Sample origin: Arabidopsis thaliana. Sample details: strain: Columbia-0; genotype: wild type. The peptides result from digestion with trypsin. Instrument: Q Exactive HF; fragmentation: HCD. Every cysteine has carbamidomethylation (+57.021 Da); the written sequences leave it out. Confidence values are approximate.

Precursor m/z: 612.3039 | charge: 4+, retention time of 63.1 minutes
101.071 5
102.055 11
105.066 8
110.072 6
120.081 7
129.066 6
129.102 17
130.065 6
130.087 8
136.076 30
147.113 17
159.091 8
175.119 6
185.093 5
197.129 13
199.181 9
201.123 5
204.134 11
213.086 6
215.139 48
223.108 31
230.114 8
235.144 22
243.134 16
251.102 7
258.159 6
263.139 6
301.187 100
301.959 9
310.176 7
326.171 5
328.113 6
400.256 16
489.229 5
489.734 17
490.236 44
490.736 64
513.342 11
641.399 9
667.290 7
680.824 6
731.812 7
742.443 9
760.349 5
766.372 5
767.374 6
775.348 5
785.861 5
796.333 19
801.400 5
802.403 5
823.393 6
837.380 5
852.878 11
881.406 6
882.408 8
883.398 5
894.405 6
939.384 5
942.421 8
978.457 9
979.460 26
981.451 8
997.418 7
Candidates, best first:
1) VSEKDSEKGEEDEELTQLVPGK	high
Monoisotopic mass: 2445.1759 Da
Mass error: +4.3 ppm
Share of listed intensity explained: 32%
Backbone bonds with an ion: 11 of 21
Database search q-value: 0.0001
Species: Arabidopsis thaliana
Measured neutral mass: 2445.186 Da
Fragment annotation: y3 at 301.187, b14++ at 796.333, y1 at 147.113, y1-H2O at 129.102, y4 at 400.256, y2 at 204.134, Imm-E at 102.055, y5 at 513.342, b15++ at 852.878, y6 at 641.399, y7 at 742.443, y1-NH3 at 130.087, b13++ at 731.812, b12++ at 667.290, Imm-Q at 101.071, b7 at 775.348